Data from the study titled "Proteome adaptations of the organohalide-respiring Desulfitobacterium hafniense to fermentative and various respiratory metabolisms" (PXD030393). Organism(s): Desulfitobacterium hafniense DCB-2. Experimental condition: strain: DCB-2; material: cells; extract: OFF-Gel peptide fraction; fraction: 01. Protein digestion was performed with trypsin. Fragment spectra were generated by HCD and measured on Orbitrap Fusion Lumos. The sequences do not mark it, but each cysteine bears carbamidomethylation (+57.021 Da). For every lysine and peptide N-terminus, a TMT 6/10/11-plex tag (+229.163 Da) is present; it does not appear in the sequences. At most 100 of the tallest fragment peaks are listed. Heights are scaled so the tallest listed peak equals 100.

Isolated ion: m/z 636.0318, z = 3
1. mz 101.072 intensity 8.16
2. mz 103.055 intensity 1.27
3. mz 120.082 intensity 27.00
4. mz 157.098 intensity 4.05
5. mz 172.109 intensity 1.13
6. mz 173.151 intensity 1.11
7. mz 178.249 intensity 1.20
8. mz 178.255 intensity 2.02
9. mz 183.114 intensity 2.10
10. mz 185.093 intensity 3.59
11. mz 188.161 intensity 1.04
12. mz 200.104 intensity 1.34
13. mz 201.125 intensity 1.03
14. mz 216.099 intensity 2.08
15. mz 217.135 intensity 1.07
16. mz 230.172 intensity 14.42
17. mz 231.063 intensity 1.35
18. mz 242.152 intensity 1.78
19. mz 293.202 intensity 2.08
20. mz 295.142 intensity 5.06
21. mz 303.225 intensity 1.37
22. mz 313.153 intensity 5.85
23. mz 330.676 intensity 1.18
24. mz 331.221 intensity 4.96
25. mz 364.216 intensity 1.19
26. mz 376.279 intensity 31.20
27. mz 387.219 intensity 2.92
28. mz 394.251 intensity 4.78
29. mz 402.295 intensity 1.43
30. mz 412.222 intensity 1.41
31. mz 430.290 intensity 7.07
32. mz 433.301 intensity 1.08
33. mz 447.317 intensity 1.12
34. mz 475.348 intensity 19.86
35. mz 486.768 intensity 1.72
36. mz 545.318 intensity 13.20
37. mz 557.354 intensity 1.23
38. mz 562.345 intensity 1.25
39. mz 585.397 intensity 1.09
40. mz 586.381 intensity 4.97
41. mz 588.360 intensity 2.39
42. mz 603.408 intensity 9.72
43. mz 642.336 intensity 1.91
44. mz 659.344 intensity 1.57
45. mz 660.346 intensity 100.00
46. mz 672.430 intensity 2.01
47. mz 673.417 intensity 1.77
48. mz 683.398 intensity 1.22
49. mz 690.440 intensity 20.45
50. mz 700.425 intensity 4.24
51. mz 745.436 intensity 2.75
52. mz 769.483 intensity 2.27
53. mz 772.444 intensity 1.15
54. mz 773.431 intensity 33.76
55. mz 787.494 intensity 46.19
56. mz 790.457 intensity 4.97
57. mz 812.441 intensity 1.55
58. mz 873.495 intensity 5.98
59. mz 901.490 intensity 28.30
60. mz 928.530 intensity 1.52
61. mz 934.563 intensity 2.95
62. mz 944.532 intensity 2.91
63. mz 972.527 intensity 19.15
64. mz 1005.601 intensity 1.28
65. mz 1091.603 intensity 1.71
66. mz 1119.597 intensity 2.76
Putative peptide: TVDDLQAFPSQVK
P(correct): 99%
Next best: none
Chemical formula: C80[13C]8H142N18[15N]2O26; Calculated monoisotopic mass: 1905.0613 Da; Mass error: +6.4 ppm; Matched intensity: 91%; Bonds covered: 12 of 12; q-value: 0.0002; Protein's organism: Desulfitobacterium hafniense; Observed mass: 1905.074 Da
What each peak is:
  101.07 imm. Q
  120.08 imm. F
  157.10 internal-PS-CO
  172.11 internal-QA-CO
  185.09 internal-PS
  200.10 internal-QA
  216.10 internal-SQ
  230.17 cleaved tag
  231.06 internal-DD
  242.15 internal-LQ
  295.14 internal-PSQ-H2O
  303.23 a1
  313.15 internal-PSQ
  331.22 b1
  376.28 y1
  394.25 y5(2+)
  402.30 a2
  412.22 internal-PSQV
  430.29 b2
  475.35 y2
  545.32 b3
  585.40 y3-H2O
  586.38 y3-NH3
  603.41 y3
  642.34 b4-H2O
  660.35 b4
  672.43 y4-H2O
  673.42 y4-NH3
  690.44 y4
  745.44 a5
  769.48 y5-H2O
  773.43 b5
  787.49 y5
  873.50 a6
  901.49 b6
  934.56 y6
  944.53 a7
  972.53 b7
  1005.60 y7
  1091.60 a8
  1119.60 b8